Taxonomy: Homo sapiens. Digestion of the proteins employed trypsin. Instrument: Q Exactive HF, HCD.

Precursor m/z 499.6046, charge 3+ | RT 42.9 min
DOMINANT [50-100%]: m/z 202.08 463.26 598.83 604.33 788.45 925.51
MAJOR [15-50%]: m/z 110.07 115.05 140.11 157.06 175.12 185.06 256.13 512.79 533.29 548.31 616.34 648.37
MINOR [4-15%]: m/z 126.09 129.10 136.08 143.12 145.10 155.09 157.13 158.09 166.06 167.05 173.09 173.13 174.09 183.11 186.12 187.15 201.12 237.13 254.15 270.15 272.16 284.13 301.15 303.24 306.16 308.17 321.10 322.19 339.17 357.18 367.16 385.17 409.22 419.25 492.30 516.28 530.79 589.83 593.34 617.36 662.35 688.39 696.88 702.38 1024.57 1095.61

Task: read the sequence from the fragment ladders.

The 3+ precursor at m/z 499.6046 corresponds to a neutral mass of 1495.792 Da.

The y series goes from the C-terminus, and its starting value is water plus a proton (19.018):
y1 175.12: +156.10 = R
y2 306.16: +131.04 = M
y3 419.25: +113.09 = L/I
y4 533.29: +114.04 = N
y5 604.33: +71.04 = A
y ion 788.45: +184.12 = maybe A + L/I; order not shown
y ion 925.51: +137.06 = H
y ion 1024.57: +99.06 = V
y ion 1095.61: +71.04 = A
What is left from the last y ion to MH+: 401.19 = an unresolved gap

b ladder, read from the N-terminal end, beginning with a proton (1.007):
b2 202.08: +201.07 = maybe N + S; order not shown
b3 301.15: +99.07 = V

Between the cleavages of b 301.15 and y 1095.61, by the precursor mass: 101.05 = T

Reading, N- to C-terminus: [201.07]VTAVH[184.12]ANLMR (unresolved stretches are given as masses). Leu and Ile weigh the same, so both are written L.

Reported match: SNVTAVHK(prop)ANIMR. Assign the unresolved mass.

SN accounts for the 201.07 gap (calc. 201.075).
K(prop) accounts for the 184.12 gap (calc. 184.121).
The whole peptide comes to 1495.793 Da, against 1495.792 measured.

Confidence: probable
Assigned peaks:
110.07 Imm-H
145.10 int TA-CO
158.09 y1-NH3
173.09 int TA
173.13 int VT-CO
174.09 a2
175.12 y1
183.11 int VT-H2O
185.06 b2-NH3
201.12 int VT
202.08 b2
254.15 int VTA-H2O
272.16 int VTA
284.13 b3-NH3
301.15 b3
306.16 y2
308.17 int AVH
322.19 int HK(prop)
385.17 b4-NH3
409.22 int TAVH
419.25 y3
463.26 y7^2+
492.30 int AVHK(prop)
512.79 y8^2+
533.29 y4
548.31 y9^2+
589.83 y10-H2O^2+
598.83 y10^2+
604.33 y5
648.37 y11^2+
696.88 y12-NH3^2+
788.45 y6
925.51 y7
1024.57 y8
1095.61 y9